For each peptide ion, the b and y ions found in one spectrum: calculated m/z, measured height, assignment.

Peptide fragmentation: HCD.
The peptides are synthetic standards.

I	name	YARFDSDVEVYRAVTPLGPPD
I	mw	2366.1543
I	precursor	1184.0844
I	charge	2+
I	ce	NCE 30
#Ion m/z  Abund  assignment
231.098  533  y2
235.108  128  b2
328.150  1000  y3
385.172  244  y4
391.209  217  b3
595.309  258  y6
653.304  693  b5
696.356  120  y7
740.336  63  b6
855.363  652  b7
954.432  58  b8
1083.474  146  b9
1182.543  59  b10

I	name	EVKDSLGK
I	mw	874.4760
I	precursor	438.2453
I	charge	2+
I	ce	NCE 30
#Ion m/z  Abund  assignment
147.113  650  y1
204.134  901  y2
229.118  73  b2
317.218  148  y3
324.190  314  y6 2+
357.213  49  b3
373.724  243  y7 2+
404.250  492  y4
519.277  900  y5
647.372  1000  y6
746.441  29  y7

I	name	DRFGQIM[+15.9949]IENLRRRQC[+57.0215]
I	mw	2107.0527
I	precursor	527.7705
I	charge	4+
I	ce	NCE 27
#Ion m/z  Abund  assignment
179.048  450  y1
272.135  49  b2
302.646  167  b5 2+
334.851  209  y7 3+
359.188  81  b6 2+
415.560  42  y9 3+
419.204  32  b3
432.705  114  b7 2+
464.571  134  y10 3+
476.225  133  b4
501.772  143  y7 2+
502.266  308  y11 3+
563.959  135  y13 3+
566.294  269  y8 2+
604.284  1000  b5
612.982  208  y14 3+
622.836  678  y9 2+
696.353  570  y10 2+
717.368  255  b6
752.895  114  y11 2+

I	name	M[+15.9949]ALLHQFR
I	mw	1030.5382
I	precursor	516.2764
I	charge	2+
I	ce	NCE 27
#Ion m/z  Abund  assignment
175.119  117  y1
219.080  439  b2
294.156  138  y4 2+
322.187  157  y2
332.164  623  b3
350.698  113  y5 2+
355.686  9  b6 2+
407.240  304  y6 2+
442.759  108  y7 2+
445.248  84  b4
450.246  341  y3
582.307  89  b5
587.305  1000  y4
700.389  787  y5
710.365  62  b6
813.473  395  y6
857.434  29  b7
884.510  114  y7

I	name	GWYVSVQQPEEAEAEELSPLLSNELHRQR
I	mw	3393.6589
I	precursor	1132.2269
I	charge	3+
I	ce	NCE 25
#Ion m/z  Abund  assignment
175.119  32  y1
244.108  460  b2
407.171  573  b3
506.240  101  b4
520.273  20  y8 2+
593.272  93  b5
681.884  74  y11 2+
692.340  55  b6
725.400  65  y12 2+
781.942  35  y13 2+
820.399  49  b7
846.463  51  y14 2+
946.503  56  y16 2+
948.457  62  b8
1011.024  20  y17 2+
1046.543  83  y18 2+
1111.064  71  y19 2+
1175.585  47  y20 2+
1224.112  1000  y21 2+
1288.141  198  y22 2+
1352.170  310  y23 2+
1401.704  123  y24 2+
1445.220  296  y25 2+
1494.755  69  y26 2+

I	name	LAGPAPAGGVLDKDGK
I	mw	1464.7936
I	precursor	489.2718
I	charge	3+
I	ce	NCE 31
#Ion m/z  Abund  assignment
147.113  289  y1
185.128  306  b2
204.134  201  y2
242.150  79  b3
319.161  50  y3
338.187  41  y6 2+
410.240  47  b5
444.743  31  y9 2+
447.256  118  y4
480.261  154  y10 2+
528.788  1000  y11 2+
562.283  99  y5
564.306  197  y12 2+
612.833  95  y13 2+
635.351  40  b8
641.344  216  y14 2+
660.351  24  b15 2+
675.367  206  y6
676.862  113  y15 2+
692.373  20  b9
774.436  25  y7
831.457  79  y8
888.479  233  y9
959.516  108  y10

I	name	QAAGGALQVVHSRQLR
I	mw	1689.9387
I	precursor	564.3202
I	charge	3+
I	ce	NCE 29
#Ion m/z  Abund  assignment
175.119  66  y1
200.103  101  b2
271.140  50  b3
330.201  17  y5 2+
398.730  59  y6 2+
448.265  49  y7 2+
497.799  156  y8 2+
561.828  365  y9 2+
618.370  432  y10 2+
653.889  237  y11 2+
682.399  368  y12 2+
710.910  888  y13 2+
746.429  1000  y14 2+
781.947  192  y15 2+

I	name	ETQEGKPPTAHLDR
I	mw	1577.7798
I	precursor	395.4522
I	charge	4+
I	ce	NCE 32
#Ion m/z  Abund  assignment
175.119  161  y1
270.480  8  y7 3+
270.648  177  y4 2+
290.146  64  y2
302.831  140  y8 3+
306.167  51  y5 2+
345.530  12  y9 3+
356.690  73  y6 2+
403.230  213  y3
405.217  532  y7 2+
407.551  13  y11 3+
453.743  1000  y8 2+
540.289  141  y4
546.301  10  y10 2+
611.326  164  y5
712.374  134  y6
809.426  198  y7
906.479  65  y8

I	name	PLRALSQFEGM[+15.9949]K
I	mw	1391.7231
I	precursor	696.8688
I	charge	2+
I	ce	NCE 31
#Ion m/z  Abund  assignment
147.113  849  y1
211.144  99  b2
294.148  323  y2
351.170  929  y3
367.245  308  b3
383.732  147  b7 2+
438.282  140  b4
457.266  110  b8 2+
480.212  224  y4
521.788  206  b9 2+
550.298  449  b10 2+
551.366  378  b5
591.800  148  y10 2+
623.816  91  b11 2+
627.281  179  y5
638.398  220  b6
648.342  104  y11 2+
755.339  41  y6
766.457  687  b7
842.371  113  y7
913.525  470  b8
955.455  41  y8
1026.492  73  y9
1042.568  1000  b9
1099.589  560  b10
1246.625  154  b11